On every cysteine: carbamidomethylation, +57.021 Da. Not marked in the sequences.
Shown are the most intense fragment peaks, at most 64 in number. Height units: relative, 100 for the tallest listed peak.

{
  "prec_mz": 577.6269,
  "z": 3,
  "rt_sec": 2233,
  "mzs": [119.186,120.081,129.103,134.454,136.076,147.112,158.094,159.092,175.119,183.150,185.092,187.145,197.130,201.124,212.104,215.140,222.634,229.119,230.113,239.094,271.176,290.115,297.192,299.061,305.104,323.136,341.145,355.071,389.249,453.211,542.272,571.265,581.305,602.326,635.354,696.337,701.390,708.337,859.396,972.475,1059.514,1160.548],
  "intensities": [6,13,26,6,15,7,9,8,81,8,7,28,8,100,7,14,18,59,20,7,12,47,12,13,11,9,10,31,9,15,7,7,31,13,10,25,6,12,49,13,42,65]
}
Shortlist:
#1 VEAGTITSLYDKYDR, 99%
Molecular formula: C76H119N19O27 | Monoisotopic mass: 1729.8523 Da | Share of listed intensity explained: 65% | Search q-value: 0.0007 | Protein: Alpha-mannosidase (SMACR_00353, A0A8S8ZHH8) | Residues: 731-745 | Species: Sordaria macrospora | Precursor neutral mass: 1729.859 Da | Order taken from the database: V1-E2, A3-I6, Y13-D14
Explained peaks:
136.076 Imm-Y
158.094 y1-NH3+
175.119 y1+
187.145 internal-TI-CO
197.130 internal-TI-H2O
201.124 a2+
212.104 internal-AGT-H2O
215.140 internal-TI
229.119 b2+
230.113 internal-AGT
453.211 y3+
581.305 y4+
696.337 y5+
859.396 y6+
972.475 y7+
1059.514 y8+
1160.548 y9+

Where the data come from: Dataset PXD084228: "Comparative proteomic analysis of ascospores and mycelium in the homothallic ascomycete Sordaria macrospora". organism=Sordaria macrospora. The sample: genotype: wild type; medium: SWG medium. Protease used: trypsin. Data were collected with HCD fragmentation on Q Exactive HF.